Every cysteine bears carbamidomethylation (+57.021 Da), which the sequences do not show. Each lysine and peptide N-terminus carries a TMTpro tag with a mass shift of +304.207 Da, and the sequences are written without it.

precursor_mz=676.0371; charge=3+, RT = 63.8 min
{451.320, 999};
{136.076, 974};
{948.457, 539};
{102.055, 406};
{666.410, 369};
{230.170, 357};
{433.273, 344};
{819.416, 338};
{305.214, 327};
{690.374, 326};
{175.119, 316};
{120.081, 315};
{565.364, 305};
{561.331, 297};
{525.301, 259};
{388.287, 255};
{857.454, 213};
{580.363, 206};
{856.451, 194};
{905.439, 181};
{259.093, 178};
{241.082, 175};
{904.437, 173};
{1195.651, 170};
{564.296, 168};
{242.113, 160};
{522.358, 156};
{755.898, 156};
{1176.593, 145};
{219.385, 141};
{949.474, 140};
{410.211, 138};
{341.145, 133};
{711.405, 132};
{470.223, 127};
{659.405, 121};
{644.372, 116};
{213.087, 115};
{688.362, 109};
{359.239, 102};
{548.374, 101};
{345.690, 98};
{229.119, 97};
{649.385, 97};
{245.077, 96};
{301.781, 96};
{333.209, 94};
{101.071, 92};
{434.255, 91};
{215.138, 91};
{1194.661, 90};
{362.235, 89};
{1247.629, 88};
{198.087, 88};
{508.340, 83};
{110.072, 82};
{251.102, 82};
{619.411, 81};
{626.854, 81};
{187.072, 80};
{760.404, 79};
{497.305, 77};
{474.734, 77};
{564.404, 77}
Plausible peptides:
* QQEEELDALTNK - 99%
Modifications: only the fixed ones; Calculated monoisotopic mass: 2025.0875 Da; Bond coverage: 8 of 11; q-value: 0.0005
Interpreted peaks: 451.32: y1 | 948.46: b5 | 102.06: immonium E | 666.41: y3 | 433.27: b1 | 819.42: b4 | 305.21: intact tag | 690.37: b3 | 565.36: y2 | 561.33: b2 | 649.39: y3-NH3 | 101.07: immonium Q
Likely interfering peptide: GYYTDYTPDQIVER (3+, m/z 675.34): 175.12: y1 | 525.30: b2 | 644.37: y5 | 688.36: b3 | 856.45: y7 | 904.44: b5

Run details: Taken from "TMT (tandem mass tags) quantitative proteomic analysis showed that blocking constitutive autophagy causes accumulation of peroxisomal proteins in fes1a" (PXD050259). Organism: Arabidopsis thaliana. Digested with trypsin. Precursors were fragmented using HCD; instrument: Q Exactive HF.